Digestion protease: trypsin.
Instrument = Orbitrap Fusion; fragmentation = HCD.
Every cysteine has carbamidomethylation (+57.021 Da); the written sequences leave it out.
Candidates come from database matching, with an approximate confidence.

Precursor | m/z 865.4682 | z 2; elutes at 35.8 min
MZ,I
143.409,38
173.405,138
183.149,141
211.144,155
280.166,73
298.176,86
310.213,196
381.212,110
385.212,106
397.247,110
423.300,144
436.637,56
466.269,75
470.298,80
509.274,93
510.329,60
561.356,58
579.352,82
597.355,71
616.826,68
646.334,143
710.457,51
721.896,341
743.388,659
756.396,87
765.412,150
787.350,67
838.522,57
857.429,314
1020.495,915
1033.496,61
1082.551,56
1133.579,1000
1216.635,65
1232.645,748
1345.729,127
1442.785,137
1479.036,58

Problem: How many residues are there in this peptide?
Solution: The peptide has 15 residues.

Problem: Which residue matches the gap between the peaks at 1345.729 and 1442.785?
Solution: The spacing comes out at 97.056. That corresponds to proline (P), residue mass 97.053.

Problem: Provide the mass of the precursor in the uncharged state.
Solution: First m/z − 1.00728, then × 2: 1728.922 Da.

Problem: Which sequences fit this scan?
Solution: LSSPIVIYNPHQFSK
Probability: 99%

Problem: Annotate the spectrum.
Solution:
* 381.212 = y3+
* 509.274 = y4+
* 646.334 = y5+
* 743.388 = y6+
* 857.429 = y7+
* 1020.495 = y8+
* 1133.579 = y9+
* 1232.645 = y10+
* 616.826 = y10++
* 1345.729 = y11+
* 1442.785 = y12+
* 721.896 = y12++
* 765.412 = y13++
* 385.212 = b4+
* 579.352 = b6-H2O+
* 183.149 = internal PI-CO
* 211.144 = internal PI
* 280.166 = internal SPI-H2O
* 298.176 = internal SPI
* 310.213 = internal PIV
* 397.247 = internal SPIV
* 423.300 = internal PIVI

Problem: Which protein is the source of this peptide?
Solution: Lycopene cyclase domain-containing protein (FEAC_05490, A0A0D8FX56), residues 54 to 68.

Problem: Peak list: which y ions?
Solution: y3, y4, y5, y6, y7, y8, y9, y10, y11, y12 and y13.